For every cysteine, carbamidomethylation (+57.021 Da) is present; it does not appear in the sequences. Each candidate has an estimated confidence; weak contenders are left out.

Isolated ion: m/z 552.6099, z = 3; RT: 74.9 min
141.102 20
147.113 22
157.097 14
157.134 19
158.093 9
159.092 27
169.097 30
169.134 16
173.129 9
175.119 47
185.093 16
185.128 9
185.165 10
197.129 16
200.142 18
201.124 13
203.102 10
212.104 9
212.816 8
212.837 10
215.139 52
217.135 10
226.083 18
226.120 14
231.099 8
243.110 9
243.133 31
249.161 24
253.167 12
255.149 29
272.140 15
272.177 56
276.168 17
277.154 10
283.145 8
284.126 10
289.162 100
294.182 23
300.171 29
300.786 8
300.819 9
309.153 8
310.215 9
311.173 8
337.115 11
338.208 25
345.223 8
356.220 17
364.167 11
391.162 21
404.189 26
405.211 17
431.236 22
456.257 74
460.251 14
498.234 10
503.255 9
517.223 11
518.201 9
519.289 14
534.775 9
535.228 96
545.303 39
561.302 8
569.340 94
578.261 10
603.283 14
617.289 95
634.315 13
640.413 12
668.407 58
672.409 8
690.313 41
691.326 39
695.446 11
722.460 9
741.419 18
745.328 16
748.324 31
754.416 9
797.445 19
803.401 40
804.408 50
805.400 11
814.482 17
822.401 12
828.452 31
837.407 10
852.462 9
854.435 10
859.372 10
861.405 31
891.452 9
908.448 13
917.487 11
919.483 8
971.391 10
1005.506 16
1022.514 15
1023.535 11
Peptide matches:
* IRADIVEN[Ammonia-loss]QVMDNR (35%)
* IRADIVENQ[Ammonia-loss]VMDNR (35%)
Localization is not certain.
Assignments, taking the likeliest candidate:
- 158.093: y1-NH3
- 175.119: y1
- 253.167: b2-NH3
- 276.168: b5-H2O++
- 289.162: y2
- 404.189: y3
- 456.257: b4
- 503.255: b9-NH3++
- 517.223: y4-H2O
- 518.201: y4-NH3
- 535.228: y4
- 561.302: b10++
- 569.340: b5
- 640.413: a6
- 668.407: b6
- 745.328: y6-NH3
- 797.445: b7
- 859.372: y7
- 971.391: y8-NH3
- 1005.506: b9-NH3

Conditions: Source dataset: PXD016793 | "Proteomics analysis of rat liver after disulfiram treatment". The sample derives from Rattus norvegicus. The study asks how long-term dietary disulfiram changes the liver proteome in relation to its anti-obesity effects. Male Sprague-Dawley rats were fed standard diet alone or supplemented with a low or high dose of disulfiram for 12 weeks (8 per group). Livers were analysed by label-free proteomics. The digest was prepared with trypsin. Mass spectrometer: Q Exactive. Fragmentation method: HCD.